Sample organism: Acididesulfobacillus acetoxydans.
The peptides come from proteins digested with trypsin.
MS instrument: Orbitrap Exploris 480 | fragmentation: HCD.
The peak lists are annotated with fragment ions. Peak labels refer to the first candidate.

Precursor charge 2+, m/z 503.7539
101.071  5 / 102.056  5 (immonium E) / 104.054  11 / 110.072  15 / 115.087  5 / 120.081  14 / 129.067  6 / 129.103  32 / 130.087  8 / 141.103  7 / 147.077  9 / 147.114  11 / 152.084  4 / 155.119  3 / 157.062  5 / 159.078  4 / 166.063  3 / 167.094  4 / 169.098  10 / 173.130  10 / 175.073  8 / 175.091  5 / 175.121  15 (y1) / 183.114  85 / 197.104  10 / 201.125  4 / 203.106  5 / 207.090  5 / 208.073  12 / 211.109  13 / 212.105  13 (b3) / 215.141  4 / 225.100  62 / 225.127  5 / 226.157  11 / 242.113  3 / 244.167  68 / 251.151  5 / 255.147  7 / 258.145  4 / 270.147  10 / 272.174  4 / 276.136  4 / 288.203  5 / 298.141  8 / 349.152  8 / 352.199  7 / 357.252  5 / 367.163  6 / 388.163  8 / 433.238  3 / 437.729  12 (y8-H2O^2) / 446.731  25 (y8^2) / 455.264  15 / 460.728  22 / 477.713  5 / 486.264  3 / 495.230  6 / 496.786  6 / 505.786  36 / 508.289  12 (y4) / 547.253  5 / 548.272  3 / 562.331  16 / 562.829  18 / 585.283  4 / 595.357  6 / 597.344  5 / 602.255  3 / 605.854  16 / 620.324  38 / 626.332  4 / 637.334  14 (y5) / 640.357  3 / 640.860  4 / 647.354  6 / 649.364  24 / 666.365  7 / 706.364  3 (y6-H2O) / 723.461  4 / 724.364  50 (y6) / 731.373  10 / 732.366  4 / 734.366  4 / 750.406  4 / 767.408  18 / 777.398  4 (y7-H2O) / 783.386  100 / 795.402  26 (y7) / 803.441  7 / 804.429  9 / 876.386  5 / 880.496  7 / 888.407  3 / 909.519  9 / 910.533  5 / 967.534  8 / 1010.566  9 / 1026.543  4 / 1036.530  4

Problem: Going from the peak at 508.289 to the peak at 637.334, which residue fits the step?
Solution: Measured gap 129.045 versus residue mass 129.043: a match to glutamate (E).

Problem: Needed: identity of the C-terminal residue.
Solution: Arginine, R.

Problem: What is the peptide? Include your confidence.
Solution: GGPASEYVAR
Chance of being right: 0.99

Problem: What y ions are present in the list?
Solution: y1, y4, y5, y6, y7 and y8.